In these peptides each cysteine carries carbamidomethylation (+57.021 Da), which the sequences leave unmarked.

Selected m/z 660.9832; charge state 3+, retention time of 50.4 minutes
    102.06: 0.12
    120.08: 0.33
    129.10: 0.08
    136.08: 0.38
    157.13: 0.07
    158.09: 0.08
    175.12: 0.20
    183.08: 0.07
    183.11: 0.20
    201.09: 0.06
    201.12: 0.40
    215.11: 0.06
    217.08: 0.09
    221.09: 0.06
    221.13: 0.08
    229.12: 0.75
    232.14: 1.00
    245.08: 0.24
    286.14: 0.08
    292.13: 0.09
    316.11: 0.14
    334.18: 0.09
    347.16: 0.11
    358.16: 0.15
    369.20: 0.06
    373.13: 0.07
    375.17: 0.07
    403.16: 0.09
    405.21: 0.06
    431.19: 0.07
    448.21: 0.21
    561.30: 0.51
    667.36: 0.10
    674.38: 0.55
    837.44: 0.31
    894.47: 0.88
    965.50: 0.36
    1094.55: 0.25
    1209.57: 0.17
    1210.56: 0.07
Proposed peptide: IDGFTFTGASTTDAQVGHR
Estimated probability: 90%
Calculated mass: 1979.9337 Da | Explained intensity: 23% | Bond coverage: 5 of 18 | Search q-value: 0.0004 | Source protein: Uncharacterized protein (HMPREF9195_01374, A0AA87TEP2) | Neutral mass: 1979.928 Da | Order not fixed by the main ion series: I1-D2, F4-D13, A14-V16, G17-H18
Peak annotations: F immonium (120.08) | y1-NH3+ (158.09) | y1+ (175.12) | a2+ (201.12) | b2+ (229.12) | b3+ (286.14) | y3+ (369.20) | y6+ (667.36)

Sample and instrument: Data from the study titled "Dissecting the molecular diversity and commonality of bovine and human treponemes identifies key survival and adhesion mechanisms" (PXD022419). Proteolysis: trypsin. Acquisition was done on Q Exactive.